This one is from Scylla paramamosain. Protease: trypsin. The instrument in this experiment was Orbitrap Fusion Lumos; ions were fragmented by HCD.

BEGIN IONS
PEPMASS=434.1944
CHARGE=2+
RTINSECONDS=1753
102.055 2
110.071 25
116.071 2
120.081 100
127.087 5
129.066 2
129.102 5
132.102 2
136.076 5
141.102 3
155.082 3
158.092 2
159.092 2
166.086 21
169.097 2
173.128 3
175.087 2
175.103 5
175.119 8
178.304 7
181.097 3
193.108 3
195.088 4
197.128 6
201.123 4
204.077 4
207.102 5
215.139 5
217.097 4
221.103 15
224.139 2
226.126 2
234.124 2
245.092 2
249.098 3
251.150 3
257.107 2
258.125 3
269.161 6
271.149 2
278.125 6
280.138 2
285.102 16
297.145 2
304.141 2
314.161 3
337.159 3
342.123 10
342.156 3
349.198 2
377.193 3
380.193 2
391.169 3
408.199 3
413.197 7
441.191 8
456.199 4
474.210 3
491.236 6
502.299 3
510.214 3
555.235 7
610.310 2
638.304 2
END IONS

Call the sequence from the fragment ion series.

Precursor m/z 434.1944, charge 2+, neutral mass 866.374 Da.

b series from the N-terminal end, starting value H+ (1.007):
b2 285.102: +284.095 = possibly H + M(+15.99)
b3 342.123: +57.021 = G
b4 441.191: +99.068 = V
b5 555.235: +114.044 = N
What remains between the final b ion and the whole peptide (MH+, less water)? 294.14 = maybe F + F

These steps get as far as <284.095>GVN<294.14>, leaving the gaps open.

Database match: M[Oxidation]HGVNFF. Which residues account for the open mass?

The gap of 284.095 is M[Oxidation]H, calculated 284.094.
The gap of 294.14 is FF, calculated 294.137.
Peptide mass: 866.375 Da (calculated).

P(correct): 0.95
Marked peaks: 110.071 -> immonium H, 120.081 -> immonium F, 166.086 -> y1, 195.088 -> internal HG, 221.103 -> b2-CH4SO, 257.107 -> a2, 278.125 -> b3-CH4SO, 285.102 -> b2, 342.123 -> b3, 377.193 -> b4-CH4SO, 408.199 -> internal HGVN, 413.197 -> a4, 441.191 -> b4, 491.236 -> b5-CH4SO, 555.235 -> b5, 638.304 -> b6-CH4SO